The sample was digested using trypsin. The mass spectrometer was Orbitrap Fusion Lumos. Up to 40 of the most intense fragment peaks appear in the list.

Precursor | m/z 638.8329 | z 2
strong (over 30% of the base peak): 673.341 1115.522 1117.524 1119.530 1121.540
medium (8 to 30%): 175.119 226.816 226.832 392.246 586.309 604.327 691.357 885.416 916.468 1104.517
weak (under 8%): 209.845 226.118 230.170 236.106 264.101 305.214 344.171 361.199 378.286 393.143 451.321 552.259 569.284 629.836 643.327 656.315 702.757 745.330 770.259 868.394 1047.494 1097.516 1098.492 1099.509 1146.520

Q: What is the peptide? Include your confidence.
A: [TMTpro]-SPDSPQWR
Match confidence: near certain

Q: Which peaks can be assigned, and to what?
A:
- 673.341: y5
- 604.327: b3
- 392.246: b1
- 691.357: b4
- 885.416: y7
- 586.309: y4
- 916.468: b6
- 175.119: y1
- 569.284: y4-NH3
- 344.171: y2-NH3
- 226.118: int PQ
- 656.315: y5-NH3
- 868.394: y7-NH3
- 305.214: whole tag
- 361.199: y2

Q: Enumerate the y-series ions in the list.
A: y1, y2, y4, y5 and y7.

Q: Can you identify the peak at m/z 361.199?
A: m/z 361.199 = y2; the last 2 residues (WR), charge 1+.

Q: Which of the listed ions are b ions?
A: b1, b3, b4 and b6.

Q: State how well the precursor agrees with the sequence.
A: The m/z should be 638.8339 in theory, so the error is -1.6 ppm.